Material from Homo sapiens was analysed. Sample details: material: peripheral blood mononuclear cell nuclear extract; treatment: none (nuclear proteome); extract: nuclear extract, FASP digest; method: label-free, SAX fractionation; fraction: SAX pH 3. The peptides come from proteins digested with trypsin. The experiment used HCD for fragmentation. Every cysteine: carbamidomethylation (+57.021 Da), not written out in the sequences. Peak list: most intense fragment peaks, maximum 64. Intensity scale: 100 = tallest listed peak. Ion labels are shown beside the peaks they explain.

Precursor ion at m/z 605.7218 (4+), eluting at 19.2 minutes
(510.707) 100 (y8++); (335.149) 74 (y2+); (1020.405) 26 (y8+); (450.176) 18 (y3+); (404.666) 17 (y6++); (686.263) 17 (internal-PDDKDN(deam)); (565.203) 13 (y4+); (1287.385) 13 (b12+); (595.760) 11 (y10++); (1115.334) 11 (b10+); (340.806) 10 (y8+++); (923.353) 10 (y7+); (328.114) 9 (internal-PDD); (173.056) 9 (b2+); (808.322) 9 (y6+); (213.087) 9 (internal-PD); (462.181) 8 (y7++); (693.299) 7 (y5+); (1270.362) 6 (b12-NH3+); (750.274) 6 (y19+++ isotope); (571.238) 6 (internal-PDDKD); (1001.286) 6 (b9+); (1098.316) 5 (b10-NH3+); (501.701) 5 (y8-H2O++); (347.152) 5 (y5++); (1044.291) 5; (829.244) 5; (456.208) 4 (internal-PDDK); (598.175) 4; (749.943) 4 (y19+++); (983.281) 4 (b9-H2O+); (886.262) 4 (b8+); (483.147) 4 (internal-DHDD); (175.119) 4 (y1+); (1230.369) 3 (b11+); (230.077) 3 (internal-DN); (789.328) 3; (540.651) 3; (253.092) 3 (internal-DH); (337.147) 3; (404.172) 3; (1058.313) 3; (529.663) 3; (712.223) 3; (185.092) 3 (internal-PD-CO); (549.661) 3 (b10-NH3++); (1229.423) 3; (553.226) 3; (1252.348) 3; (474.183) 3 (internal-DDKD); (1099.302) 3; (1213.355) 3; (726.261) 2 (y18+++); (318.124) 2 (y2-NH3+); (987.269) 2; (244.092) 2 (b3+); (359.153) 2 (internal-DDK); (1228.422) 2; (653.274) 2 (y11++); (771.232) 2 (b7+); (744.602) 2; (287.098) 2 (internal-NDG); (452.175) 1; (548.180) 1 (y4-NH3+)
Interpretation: GDACDHDDDNDGIPDDKDN(deam)CR
Estimated probability: 0.99
PTMs: deamidation on N19; Formula: C90H134N30O45S2; Calculated mass: 2418.8561 Da; Cleavages seen: 16 of 20; Taxon: Homo sapiens; Neutral mass: 2418.858 Da